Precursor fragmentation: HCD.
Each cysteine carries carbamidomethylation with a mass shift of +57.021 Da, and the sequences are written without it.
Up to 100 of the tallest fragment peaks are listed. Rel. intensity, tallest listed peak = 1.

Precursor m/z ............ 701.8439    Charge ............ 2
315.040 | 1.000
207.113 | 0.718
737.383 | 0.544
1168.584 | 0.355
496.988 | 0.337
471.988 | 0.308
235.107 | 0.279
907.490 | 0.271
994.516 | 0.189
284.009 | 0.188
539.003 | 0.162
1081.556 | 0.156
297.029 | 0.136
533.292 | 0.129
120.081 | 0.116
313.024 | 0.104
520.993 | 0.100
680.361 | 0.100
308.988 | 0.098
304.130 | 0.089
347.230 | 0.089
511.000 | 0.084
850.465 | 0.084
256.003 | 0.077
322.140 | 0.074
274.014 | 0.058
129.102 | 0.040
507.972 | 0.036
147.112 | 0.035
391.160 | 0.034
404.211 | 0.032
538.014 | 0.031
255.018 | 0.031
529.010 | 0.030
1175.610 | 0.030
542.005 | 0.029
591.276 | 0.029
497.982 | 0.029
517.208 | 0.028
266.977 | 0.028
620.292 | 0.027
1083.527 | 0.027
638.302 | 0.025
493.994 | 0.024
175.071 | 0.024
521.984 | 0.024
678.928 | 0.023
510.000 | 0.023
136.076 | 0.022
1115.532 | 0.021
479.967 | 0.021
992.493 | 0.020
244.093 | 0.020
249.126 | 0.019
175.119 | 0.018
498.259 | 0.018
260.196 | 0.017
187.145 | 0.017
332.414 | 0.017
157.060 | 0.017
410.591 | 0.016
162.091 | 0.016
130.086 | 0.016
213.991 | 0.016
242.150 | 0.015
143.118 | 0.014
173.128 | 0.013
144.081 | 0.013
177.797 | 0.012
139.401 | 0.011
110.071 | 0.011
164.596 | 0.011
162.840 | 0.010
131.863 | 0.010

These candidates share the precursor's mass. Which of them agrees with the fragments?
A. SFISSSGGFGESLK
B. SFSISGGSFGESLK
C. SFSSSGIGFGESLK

C, that is, SFSSSGIGFGESLK. Looking at matched b and y ions, we get 8 for A, 9 for B and 13 for C.

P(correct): 0.99
Fragment matches: 147.112 is y1, 260.196 is y2, 347.230 is y3, 533.292 is y5, 680.361 is y6, 737.383 is y7, 850.465 is y8, 907.490 is y9, 994.516 is y10, 1081.556 is y11, 1168.584 is y12, 235.107 is b2, 322.140 is b3, 129.102 is y1-H2O, 130.086 is y1-NH3, 304.130 is b3-H2O, 391.160 is b4-H2O, 207.113 is a2, 157.060 is internal-SS-H2O, 175.071 is internal-SS, 120.081 is imm. F